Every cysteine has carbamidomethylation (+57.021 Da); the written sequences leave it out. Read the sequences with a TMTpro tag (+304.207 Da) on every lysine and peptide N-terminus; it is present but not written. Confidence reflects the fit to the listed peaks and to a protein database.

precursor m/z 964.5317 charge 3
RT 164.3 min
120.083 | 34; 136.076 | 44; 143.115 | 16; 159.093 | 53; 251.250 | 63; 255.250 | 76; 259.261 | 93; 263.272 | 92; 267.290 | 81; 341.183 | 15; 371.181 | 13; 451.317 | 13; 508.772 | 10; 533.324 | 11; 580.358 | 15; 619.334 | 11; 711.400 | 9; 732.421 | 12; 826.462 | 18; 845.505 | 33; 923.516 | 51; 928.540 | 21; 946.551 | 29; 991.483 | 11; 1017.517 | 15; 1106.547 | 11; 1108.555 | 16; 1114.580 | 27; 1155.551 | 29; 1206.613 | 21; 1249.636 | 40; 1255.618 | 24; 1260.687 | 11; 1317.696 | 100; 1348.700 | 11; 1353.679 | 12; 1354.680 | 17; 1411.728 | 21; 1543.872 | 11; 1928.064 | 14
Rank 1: EANLLTWQGLIVPDNPPYDK (99%)
PTMs: only the fixed ones
Monoisotopic mass: 2890.5726 Da
Precursor mass error: +0.2 ppm
Cleavages seen: 11 of 19
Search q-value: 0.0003
Order not shown by the fragments: E1-N3, W7-Q8, P13-N15, P17-D19
Fragment matches:
- 451.317: y1
- 826.462: y4
- 923.516: y5
- 1249.636: y8
- 1348.700: y9
- 619.334: b3
- 732.421: b4
- 845.505: b5
- 946.551: b6
- 1260.687: b8
- 1317.696: b9
- 1543.872: b11
- 711.400: y3-H2O
- 928.540: b6-H2O
- 136.076: immonium Y
- 159.093: immonium W

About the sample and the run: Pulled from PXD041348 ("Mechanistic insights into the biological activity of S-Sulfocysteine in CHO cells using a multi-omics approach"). The sample is from Cricetulus griseus. Protease used: trypsin. MS/MS acquired on timsTOF Pro.